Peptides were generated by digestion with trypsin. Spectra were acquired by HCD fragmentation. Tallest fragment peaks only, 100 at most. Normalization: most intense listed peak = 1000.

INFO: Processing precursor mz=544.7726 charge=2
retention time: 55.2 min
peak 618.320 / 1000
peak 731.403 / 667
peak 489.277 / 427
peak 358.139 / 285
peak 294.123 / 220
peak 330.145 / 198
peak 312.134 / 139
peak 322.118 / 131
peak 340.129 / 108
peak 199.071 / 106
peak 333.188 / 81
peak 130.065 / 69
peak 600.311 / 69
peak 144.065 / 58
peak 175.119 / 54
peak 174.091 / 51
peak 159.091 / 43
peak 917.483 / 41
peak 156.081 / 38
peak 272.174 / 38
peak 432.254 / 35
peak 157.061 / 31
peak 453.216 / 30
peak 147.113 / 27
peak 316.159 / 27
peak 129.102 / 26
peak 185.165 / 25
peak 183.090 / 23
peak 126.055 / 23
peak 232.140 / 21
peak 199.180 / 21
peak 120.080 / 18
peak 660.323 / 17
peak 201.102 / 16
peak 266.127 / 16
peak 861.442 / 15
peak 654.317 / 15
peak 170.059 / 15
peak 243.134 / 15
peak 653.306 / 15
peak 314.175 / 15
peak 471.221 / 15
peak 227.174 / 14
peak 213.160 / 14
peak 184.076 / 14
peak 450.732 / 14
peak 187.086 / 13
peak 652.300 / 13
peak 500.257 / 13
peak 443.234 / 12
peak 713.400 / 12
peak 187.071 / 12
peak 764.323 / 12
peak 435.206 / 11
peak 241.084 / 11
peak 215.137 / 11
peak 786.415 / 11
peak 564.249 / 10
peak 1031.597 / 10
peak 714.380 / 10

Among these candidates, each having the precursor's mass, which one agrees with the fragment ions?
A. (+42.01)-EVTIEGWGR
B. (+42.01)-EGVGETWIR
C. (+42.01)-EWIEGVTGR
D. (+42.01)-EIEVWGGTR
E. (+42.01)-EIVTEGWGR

Select C ((+42.01)-EWIEGVTGR). Totals of matched b and y ions: 3 for A, 2 for B, 10 for C, 3 for D and 3 for E.

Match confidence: 99%
Ion assignments: 144.065 -> a(1)+; 159.091 -> immonium W; 175.119 -> y(1)+; 187.071 -> int EG; 215.137 -> int IE-CO; 232.140 -> y(2)+; 243.134 -> int IE; 316.159 -> y(3)-NH3+; 330.145 -> a(2)+; 333.188 -> y(3)+; 340.129 -> b(2)-H2O+; 358.139 -> b(2)+; 432.254 -> y(4)+; 450.732 -> y(8)-NH3++; 453.216 -> b(3)-H2O+; 471.221 -> b(3)+; 489.277 -> y(5)+; 600.311 -> y(6)-H2O+; 618.320 -> y(6)+; 714.380 -> y(7)-NH3+; 731.403 -> y(7)+; 917.483 -> y(8)+